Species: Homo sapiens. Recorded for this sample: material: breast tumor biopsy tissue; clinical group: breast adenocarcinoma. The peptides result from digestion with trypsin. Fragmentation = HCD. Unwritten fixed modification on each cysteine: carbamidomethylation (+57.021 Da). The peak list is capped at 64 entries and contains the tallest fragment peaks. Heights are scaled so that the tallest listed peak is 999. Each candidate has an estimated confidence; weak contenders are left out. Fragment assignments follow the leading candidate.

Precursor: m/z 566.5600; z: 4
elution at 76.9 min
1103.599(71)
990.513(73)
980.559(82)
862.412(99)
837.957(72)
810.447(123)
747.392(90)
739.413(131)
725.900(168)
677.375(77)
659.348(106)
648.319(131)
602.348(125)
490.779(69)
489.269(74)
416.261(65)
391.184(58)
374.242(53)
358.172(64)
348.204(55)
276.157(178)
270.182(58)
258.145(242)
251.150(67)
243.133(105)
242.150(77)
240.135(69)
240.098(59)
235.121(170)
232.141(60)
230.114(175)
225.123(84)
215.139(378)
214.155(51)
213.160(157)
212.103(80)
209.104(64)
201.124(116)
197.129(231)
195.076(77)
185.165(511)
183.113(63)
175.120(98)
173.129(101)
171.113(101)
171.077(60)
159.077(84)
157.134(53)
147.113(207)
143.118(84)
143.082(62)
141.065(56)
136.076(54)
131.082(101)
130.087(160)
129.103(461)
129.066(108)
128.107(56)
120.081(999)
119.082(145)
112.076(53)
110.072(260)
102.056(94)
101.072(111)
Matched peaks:
101.072 → imm. Q
102.056 → a1
110.072 → imm. H
129.103 → y1-H2O
130.087 → y1-NH3
147.113 → y1
215.139 → a2
225.123 → b2-H2O
243.133 → b2
258.145 → y2-H2O
276.157 → y2
348.204 → internal LPH
391.184 → y3
648.319 → y6
677.375 → y12²⁺
725.900 → y13²⁺
747.392 → y7
837.957 → y15-NH3²⁺
862.412 → y8
990.513 → y9
1103.599 → y10
Candidate: ELVTQ(+0.98)QLPHLLKDVGSLDEK
ID confidence: 0.50
Other candidates: ELVTQQ(+0.98)LPHLLKDVGSLDEK (0.45)
The site of the modification is ambiguous.
Measured neutral mass: 2262.211 Da